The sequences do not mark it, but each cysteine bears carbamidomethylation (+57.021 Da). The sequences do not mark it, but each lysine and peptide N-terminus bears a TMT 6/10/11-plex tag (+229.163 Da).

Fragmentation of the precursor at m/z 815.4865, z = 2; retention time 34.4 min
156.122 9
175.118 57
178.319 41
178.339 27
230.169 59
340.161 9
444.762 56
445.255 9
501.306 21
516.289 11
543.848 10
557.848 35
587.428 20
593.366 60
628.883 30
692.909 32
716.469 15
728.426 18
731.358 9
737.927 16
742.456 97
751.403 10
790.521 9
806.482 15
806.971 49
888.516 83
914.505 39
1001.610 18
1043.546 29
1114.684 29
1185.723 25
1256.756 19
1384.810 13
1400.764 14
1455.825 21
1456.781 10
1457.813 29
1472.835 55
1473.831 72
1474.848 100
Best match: KEGDLIAAQAR
ID confidence: 0.99
Explained intensity: 61%; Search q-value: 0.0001; Measured neutral mass: 1628.958 Da; Order taken from the database: G3-D4
Matched peaks:
175.118  y_1
230.169  tag ion
445.255  y_4
501.306  b_5²⁺
516.289  y_5
557.848  b_6²⁺
587.428  b_1
593.366  b_7²⁺
628.883  b_8²⁺
692.909  b_9²⁺
716.469  b_2
728.426  b_10²⁺
742.456  y_7
806.482  precursor-H2O²⁺
806.971  precursor-NH3²⁺
888.516  b_4
914.505  y_9
1001.610  b_5
1043.546  y_10
1114.684  b_6
1185.723  b_7
1256.756  b_8
1384.810  b_9

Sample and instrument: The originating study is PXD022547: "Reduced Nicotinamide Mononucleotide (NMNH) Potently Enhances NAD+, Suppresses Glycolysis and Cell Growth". Sample from Homo sapiens. The sample: material: cultured cells. Digest: trypsin. Instrument: Orbitrap Fusion Lumos, HCD.